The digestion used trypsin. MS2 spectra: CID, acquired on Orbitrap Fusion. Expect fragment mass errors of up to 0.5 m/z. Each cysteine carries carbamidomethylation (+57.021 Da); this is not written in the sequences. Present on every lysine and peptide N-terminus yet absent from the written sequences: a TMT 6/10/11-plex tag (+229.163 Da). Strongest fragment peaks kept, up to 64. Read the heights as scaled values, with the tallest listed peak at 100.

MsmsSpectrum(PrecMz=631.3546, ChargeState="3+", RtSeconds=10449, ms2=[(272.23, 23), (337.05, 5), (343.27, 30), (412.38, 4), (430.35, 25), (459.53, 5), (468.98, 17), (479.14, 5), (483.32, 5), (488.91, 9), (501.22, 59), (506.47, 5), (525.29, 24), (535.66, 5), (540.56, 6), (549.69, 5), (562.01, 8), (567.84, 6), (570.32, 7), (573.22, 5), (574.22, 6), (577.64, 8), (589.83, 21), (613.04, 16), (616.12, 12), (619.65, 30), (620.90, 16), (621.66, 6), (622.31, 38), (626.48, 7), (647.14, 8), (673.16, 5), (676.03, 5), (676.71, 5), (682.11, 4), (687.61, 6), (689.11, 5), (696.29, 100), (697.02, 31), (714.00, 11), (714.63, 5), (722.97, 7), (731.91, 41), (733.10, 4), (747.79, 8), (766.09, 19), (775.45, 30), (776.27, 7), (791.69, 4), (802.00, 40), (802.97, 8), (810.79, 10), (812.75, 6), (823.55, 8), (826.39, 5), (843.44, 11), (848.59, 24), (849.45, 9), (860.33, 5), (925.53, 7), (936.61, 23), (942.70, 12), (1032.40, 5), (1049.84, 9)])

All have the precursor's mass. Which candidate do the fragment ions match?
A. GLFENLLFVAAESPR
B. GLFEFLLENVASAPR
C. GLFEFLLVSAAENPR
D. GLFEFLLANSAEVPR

Answer: B (GLFEFLLENVASAPR).

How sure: 99%
Ion assignments: 272.23 y2; 343.27 y3; 430.35 y4; 468.98 b6^2; 483.32 y5-18; 501.22 y5; 525.29 b7^2; 589.83 b8^2; 647.14 b9^2; 696.29 b10^2; 722.97 b11-18^2; 731.91 b11^2; 775.45 b12^2; 802.00 b13-18^2; 823.55 b5; 843.44 y8; 936.61 b6